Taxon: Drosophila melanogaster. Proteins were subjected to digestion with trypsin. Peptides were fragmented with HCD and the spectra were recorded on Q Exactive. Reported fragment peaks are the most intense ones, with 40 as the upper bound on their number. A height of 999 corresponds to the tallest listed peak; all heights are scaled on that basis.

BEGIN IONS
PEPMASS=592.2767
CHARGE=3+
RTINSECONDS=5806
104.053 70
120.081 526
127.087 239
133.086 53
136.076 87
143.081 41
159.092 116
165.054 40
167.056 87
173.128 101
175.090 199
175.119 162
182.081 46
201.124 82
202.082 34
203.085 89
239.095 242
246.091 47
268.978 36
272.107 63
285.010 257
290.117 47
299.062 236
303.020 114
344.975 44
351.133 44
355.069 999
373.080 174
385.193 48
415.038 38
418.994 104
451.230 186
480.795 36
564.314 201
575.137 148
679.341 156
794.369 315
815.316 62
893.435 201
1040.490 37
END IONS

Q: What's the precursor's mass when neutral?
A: Multiplying (m/z − 1.00728) by 3 gives a neutral mass of 1773.808 Da.

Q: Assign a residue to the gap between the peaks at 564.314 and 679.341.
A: Gap: 115.027 | Match: aspartate (D) | Residue mass: 115.027

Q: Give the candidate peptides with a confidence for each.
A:
* AMSIMNSFVN[+0.9840]DIFER - 0.99

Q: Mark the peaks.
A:
- y1, 175.119
- y3, 451.230
- y4, 564.314
- y5, 679.341
- y6, 794.369
- y7, 893.435
- b2, 203.085
- b3, 290.117
- b3-H2O, 272.107
- b4-H2O, 385.193
- a2, 175.090
- imm M, 104.053
- imm F, 120.081